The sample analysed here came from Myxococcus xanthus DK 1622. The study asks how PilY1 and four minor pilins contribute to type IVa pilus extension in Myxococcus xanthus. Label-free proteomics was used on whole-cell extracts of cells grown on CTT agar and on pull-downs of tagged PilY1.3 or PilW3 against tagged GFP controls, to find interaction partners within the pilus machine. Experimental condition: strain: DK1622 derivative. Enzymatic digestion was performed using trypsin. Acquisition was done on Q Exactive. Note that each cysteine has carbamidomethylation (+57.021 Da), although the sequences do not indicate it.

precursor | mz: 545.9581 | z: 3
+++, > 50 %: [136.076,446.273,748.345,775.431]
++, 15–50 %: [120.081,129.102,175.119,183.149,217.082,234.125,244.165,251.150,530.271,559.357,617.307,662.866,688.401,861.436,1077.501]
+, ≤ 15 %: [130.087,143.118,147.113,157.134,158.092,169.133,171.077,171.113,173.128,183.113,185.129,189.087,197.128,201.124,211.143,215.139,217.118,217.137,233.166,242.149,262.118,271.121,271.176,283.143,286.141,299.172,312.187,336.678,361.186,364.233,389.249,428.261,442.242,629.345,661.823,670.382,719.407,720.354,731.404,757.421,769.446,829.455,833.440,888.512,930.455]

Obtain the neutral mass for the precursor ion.
With 1.00728 as the proton mass, (m/z − 1.00728) × 3 = 1634.852 Da.

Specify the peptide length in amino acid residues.
It has 14 residues.

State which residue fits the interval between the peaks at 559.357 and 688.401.
Difference 129.044, in line with glutamate (E) (residue mass 129.043).

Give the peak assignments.
175.119 is y1 +R | 389.249 is y3 +TL | 446.273 is y4 +G | 559.357 is y5 +L | 688.401 is y6 +E | 775.431 is y7 +S | 888.512 is y8 +L | 201.124 is b3++ +MRL | 530.271 is b4 +E | 617.307 is b5 +S | 748.345 is b6 +M | 861.436 is b7 +L | 1077.501 is b9 +SE | 158.092 is y1-NH3 | 271.176 is y2-NH3 | 428.261 is y4-H2O | 670.382 is y6-H2O | 757.421 is y7-H2O | 271.121 is b2-NH3 | 930.455 is b8-H2O | 720.354 is a6 | 833.440 is a7 | 143.118 is internal LG-CO | 171.113 is internal LG | 189.087 is internal ES-CO | 197.128 is internal TL-H2O | 215.139 is internal TL | 217.082 is internal ES

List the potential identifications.
MRLESMLSELGTLR
P(correct): 0.99

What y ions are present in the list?
y1, y3, y4, y5, y6, y7 and y8.